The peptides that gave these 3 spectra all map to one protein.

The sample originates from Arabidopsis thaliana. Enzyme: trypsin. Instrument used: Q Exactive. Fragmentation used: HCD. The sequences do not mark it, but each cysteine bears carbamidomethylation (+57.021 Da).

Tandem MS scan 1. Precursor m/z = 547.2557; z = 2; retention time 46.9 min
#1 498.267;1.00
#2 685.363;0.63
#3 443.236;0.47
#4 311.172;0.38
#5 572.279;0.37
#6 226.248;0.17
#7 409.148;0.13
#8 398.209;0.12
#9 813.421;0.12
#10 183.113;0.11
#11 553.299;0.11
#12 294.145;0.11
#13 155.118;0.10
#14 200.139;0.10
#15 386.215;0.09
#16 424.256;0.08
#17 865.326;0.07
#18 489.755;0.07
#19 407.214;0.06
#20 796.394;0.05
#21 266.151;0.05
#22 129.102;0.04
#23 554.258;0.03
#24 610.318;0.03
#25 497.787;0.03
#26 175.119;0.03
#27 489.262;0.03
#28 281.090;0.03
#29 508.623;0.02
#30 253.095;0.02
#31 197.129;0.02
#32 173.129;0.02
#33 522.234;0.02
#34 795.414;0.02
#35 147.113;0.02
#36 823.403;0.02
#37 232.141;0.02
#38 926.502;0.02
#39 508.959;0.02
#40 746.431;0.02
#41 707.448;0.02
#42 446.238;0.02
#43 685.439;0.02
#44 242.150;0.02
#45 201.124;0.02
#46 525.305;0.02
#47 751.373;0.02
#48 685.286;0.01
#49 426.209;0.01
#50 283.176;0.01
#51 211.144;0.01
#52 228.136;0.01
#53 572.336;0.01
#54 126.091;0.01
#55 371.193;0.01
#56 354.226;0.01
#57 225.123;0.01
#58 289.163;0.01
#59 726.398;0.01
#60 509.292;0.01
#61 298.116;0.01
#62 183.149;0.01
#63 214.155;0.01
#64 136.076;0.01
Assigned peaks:
| m/z | ion |
|---|---|
| 175.119 | y1+ +R |
| 232.141 | y2+ +G |
| 289.163 | y3+ +G |
| 386.215 | y4+ +P |
| 443.236 | y5+ +G |
| 572.279 | y6+ +E |
| 685.363 | y7+ +L |
| 813.421 | y8+ +Q |
| 407.214 | y8++ |
| 926.502 | y9+ +L |
| 281.090 | b2+ +S(ph)L |
| 409.148 | b3+ +Q |
| 522.234 | b4+ +L |
| 426.209 | y5-NH3+ |
| 795.414 | y8-H2O+ |
| 796.394 | y8-NH3+ |
| 398.209 | y8-H2O++ |
| 183.113 | b2-H3PO4+ |
| 311.172 | b3-H3PO4+ |
| 424.256 | b4-H3PO4+ |
| 553.299 | b5-H3PO4+ |
| 610.318 | b6-H3PO4+ |
| 253.095 | a2+ |
| 498.267 | prec-H3PO4++ |
| 214.155 | internal LQ-CO |
| 242.150 | internal LQ |
| 371.193 | internal QLE |
Candidate: S(ph)LQLEGPGGR, 99%

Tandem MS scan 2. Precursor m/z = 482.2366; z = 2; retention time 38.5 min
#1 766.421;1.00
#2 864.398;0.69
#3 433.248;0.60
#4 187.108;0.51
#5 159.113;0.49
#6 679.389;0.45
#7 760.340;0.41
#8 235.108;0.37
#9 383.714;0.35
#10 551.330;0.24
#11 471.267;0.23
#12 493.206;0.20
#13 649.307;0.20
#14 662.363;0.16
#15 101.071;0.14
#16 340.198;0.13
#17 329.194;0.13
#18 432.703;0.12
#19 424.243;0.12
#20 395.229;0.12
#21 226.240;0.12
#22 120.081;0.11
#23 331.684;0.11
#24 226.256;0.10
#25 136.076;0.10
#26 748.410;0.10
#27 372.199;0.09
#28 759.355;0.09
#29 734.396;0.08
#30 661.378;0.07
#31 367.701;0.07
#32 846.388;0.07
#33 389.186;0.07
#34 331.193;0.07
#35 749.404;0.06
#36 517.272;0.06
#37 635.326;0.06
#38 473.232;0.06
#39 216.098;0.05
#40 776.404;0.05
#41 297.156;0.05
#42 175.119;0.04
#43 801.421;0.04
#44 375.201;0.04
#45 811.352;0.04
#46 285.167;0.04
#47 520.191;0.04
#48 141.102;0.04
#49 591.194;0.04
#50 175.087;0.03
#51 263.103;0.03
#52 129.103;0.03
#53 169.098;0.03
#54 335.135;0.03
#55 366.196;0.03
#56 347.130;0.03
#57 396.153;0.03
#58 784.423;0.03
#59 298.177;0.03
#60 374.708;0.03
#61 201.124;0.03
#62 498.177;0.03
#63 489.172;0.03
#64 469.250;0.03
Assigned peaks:
| m/z | ion |
|---|---|
| 396.153 | y3+ +PS(ph)I |
| 493.206 | y4+ +P |
| 649.307 | y5+ +R |
| 389.186 | y6++ +Q |
| 864.398 | y7+ +S |
| 432.703 | y7++ |
| 187.108 | b2+ +VS |
| 471.267 | b4+ +QR |
| 201.124 | y2-H3PO4+ |
| 298.177 | y3-H3PO4+ |
| 395.229 | y4-H3PO4+ |
| 551.330 | y5-H3PO4+ |
| 679.389 | y6-H3PO4+ |
| 759.355 | y6-H2O+ |
| 760.340 | y6-NH3+ |
| 340.198 | y6-H3PO4++ |
| 766.421 | y7-H3PO4+ |
| 846.388 | y7-H2O+ |
| 383.714 | y7-H3PO4++ |
| 169.098 | b2-H2O+ |
| 297.156 | b3-H2O+ |
| 734.396 | b7-H3PO4+ |
| 367.701 | b7-H3PO4++ |
| 159.113 | a2+ |
| 433.248 | prec-H3PO4++ |
| 473.232 | prec-H2O++ |
| 216.098 | internal SQ |
| 285.167 | internal QR |
| 372.199 | internal SQR |
| 469.250 | internal SQRP |
| 101.071 | imm. Q |
Candidate: VSQRPPS(ph)I, 99%

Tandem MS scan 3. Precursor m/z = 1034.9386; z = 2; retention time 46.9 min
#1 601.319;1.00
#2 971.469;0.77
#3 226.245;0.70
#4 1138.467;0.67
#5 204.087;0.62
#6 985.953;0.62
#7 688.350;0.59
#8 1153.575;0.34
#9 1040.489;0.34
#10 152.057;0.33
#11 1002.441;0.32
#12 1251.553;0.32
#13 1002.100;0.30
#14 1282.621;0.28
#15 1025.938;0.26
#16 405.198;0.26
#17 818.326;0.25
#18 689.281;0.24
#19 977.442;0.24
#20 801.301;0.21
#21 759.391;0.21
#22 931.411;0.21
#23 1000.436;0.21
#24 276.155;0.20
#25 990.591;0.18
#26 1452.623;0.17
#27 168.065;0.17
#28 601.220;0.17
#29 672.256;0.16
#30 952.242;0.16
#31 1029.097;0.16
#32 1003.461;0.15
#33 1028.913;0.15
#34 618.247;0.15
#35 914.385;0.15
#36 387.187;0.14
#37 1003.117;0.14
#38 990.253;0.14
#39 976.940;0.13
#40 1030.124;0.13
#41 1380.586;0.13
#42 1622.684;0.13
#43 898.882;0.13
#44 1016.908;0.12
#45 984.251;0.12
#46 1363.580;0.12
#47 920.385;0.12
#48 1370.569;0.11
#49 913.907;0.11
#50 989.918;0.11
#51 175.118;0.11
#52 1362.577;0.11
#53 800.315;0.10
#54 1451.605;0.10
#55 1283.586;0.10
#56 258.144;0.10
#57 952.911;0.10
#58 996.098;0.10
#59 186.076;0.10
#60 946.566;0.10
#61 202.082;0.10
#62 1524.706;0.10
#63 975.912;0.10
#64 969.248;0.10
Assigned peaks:
| m/z | ion |
|---|---|
| 276.155 | y2+ +EK |
| 405.198 | y3+ +E |
| 601.319 | y5+ +PV |
| 688.350 | y6+ +S |
| 759.391 | y7+ +A |
| 971.469 | y9+ +PD |
| 1138.467 | y10+ +S(ph) |
| 1251.553 | y11+ +I |
| 1380.586 | y12+ +E |
| 1622.684 | y15+ +GNA |
| 898.882 | y17++ +SS |
| 618.247 | b7+ |
| 689.281 | b8+ +A |
| 818.326 | b9+ +E |
| 931.411 | b10+ +I |
| 258.144 | y2-H2O+ |
| 387.187 | y3-H2O+ |
| 1040.489 | y10-H3PO4+ |
| 1153.575 | y11-H3PO4+ |
| 1282.621 | y12-H3PO4+ |
| 1362.577 | y12-H2O+ |
| 1524.706 | y15-H3PO4+ |
| 601.220 | b7-NH3+ |
| 672.256 | b8-NH3+ |
| 800.315 | b9-H2O+ |
| 801.301 | b9-NH3+ |
| 914.385 | b10-NH3+ |
| 1000.436 | b11-H3PO4+ |
| 1370.569 | b15-H3PO4+ |
| 985.953 | prec-H3PO4++ |
| 1025.938 | prec-H2O++ |
| 202.082 | internal SN |
| 1363.580 | y12-H2O+ isotope |
Candidate: ASNSSGNAEIS(ph)PDASPVEEK, 99%

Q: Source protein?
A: Protein ENHANCED DISEASE RESISTANCE 4 (EDR4, Q9FHK4).

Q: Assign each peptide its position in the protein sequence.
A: ASNSSGNAEISPDASPVEEK (218-237), SLQLEGPGGR (322-331), VSQRPPSI (608-615).

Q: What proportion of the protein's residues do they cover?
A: A total of 38 of 615 residues (6%).